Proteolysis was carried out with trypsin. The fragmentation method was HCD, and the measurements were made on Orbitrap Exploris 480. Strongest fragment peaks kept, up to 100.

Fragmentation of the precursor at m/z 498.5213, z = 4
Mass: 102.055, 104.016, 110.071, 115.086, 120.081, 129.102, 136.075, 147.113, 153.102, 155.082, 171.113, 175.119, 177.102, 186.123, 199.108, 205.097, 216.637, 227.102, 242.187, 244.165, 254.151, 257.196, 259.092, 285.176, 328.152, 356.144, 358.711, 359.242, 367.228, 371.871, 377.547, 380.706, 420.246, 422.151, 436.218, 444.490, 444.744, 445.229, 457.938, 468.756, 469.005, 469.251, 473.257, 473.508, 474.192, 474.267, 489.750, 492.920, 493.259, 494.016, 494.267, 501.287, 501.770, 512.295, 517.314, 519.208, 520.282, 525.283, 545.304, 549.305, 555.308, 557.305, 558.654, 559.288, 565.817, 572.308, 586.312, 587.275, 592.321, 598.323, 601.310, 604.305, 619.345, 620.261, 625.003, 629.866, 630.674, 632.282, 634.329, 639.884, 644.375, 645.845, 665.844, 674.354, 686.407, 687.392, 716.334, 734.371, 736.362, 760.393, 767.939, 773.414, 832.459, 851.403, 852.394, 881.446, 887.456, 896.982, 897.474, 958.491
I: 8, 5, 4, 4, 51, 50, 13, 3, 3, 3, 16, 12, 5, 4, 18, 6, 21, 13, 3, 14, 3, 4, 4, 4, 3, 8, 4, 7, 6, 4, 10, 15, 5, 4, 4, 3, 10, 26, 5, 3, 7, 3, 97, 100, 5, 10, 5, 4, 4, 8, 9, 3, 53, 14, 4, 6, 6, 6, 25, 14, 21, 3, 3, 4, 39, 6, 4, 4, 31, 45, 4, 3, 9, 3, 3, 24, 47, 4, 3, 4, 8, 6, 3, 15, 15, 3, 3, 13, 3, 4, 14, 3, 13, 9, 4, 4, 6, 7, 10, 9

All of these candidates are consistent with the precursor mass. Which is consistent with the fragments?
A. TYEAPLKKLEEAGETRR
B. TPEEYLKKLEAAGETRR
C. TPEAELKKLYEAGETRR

B: TPEEYLKKLEAAGETRR. For the b and y ions, the match counts are 3 for A, 21 for B and 9 for C.

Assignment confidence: very high, 99%
Ion assignments: 473.51 = y16^4+i | 473.26 = y16^4 | 501.77 = y9^2 | 630.67 = y16^3 | 598.32 = y15^3 | 565.82 = y10^2 | 445.23 = y8^2 | 629.87 = y11^2 | 555.31 = y14^3 | 216.64 = y3^2 | 199.11 = b2 | 171.11 = a2 | 380.71 = y7^2 | 686.41 = y12^2 | 512.30 = y13^3 | 767.94 = y13^2 | 832.46 = y14^2 | 136.08 = immonium Y | 175.12 = y1 | 377.55 = y10^3 | 494.27 = p-NH3^4 | 356.14 = PEE internal | 102.06 = immonium E | 494.02 = p-H2O^4 | 896.98 = y15^2 | 519.21 = PEEY internal | 457.94 = y12^3 | 420.25 = y11^3 | 493.26 = y9-NH3^2 | 601.31 = y5-NH3 | 436.22 = y8-H2O^2 | 557.31 = y10-NH3^2 | 620.26 = b5 | 328.15 = b3
Further peaks fit a co-eluting peptide: KKPYPFDVFEPK, 3+, precursor 498.94. Ions: 147.11 = y1 | 244.17 = y2 | 257.20 = b2 | 517.31 = b4 | 619.35 = y5 | 734.37 = y6 | 881.45 = y7